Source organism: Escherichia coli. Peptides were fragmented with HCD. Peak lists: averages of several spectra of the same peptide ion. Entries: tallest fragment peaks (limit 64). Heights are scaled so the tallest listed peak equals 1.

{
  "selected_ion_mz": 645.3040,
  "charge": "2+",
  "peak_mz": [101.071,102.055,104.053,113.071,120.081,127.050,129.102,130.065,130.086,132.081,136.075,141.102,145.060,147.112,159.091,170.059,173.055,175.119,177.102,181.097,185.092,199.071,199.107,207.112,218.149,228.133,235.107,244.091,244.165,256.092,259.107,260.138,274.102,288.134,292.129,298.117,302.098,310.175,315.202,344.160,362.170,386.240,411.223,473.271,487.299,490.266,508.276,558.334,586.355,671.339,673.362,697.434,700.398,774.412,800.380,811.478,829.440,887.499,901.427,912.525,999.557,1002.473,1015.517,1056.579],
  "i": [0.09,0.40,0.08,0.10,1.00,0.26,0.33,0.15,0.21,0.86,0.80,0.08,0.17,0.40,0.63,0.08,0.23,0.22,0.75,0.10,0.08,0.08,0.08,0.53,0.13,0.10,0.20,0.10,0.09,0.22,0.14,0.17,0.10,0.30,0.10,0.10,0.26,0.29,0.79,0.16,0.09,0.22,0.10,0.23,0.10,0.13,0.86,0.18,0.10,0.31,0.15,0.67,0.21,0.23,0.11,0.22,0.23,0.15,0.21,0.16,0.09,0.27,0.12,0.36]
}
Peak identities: 147.112 y1; 218.149 y2; 315.202 y3; 386.240 y4; 473.271 y5; 586.355 y6; 145.060 b2; 274.102 b3; 129.102 y1-H2O; 130.086 y1-NH3; 127.050 b2-H2O; 256.092 b3-H2O; 102.055 E immonium; 159.091 W immonium
Sequences that fit:
#1 GSEWEN[+0.9840]LSAPAK [high]
Calculated monoisotopic mass: 1288.5935 Da
Matched intensity: 25%
Backbone bonds with an ion: 8 of 11
Protein: Protein-export membrane protein SecG (secG, P0AG99)
Protein's organism: Escherichia coli